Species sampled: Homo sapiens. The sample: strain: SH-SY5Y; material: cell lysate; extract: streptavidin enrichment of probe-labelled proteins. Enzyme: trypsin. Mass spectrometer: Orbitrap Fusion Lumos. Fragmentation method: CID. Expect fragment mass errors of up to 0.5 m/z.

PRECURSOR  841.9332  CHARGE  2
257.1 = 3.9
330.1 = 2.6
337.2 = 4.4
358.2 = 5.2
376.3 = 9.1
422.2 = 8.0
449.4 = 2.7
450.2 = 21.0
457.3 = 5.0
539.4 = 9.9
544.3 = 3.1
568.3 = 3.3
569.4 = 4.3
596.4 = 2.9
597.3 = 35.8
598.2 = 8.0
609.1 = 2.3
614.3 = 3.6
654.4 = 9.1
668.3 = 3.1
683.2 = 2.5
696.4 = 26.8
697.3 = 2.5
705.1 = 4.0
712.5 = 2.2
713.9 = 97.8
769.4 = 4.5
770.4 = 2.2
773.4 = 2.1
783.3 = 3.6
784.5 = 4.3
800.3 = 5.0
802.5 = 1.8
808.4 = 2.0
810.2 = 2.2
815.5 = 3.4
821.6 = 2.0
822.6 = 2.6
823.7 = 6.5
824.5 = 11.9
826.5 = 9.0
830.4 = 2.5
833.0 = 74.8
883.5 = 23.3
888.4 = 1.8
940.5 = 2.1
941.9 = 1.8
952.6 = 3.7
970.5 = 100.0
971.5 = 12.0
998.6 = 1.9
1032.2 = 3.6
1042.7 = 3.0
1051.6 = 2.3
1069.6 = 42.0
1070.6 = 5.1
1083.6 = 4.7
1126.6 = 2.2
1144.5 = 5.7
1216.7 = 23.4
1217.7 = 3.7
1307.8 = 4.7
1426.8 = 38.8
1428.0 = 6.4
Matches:
#1 QQPLFVSGGDDYK[TMT6plex], probability 99%
Modifications: a TMT 6/10/11-plex tag on K13; Molecular formula: C73[13C]4H116N17[15N]O24; Theoretical neutral mass: 1681.8514 Da; Bonds covered: 10 of 12; Taxon: Homo sapiens; Residues whose order the peaks leave open: P3-L4
Peak identities: 376.3 -> y1; 539.4 -> y2; 654.4 -> y3; 769.4 -> y4; 826.5 -> y5; 883.5 -> y6; 970.5 -> y7; 1069.6 -> y8; 1216.7 -> y9; 1426.8 -> y11; 713.9 -> y11²⁺; 257.1 -> b2; 614.3 -> b5; 1144.5 -> b11; 358.2 -> y1-H2O; 808.4 -> y5-H2O; 952.6 -> y7-H2O; 1051.6 -> y8-H2O; 337.2 -> b3-NH3; 449.4 -> b4-H2O; 450.2 -> b4-NH3; 596.4 -> b5-H2O; 597.3 -> b5-NH3; 696.4 -> b6-NH3; 1126.6 -> b11-H2O; 833.0 -> p-H2O²⁺; 598.2 -> b5-NH3 13C; 697.3 -> b6-NH3 13C; 770.4 -> y4 13C; 971.5 -> y7 13C; 1070.6 -> y8 13C; 1217.7 -> y9 13C; 1428.0 -> y11 13C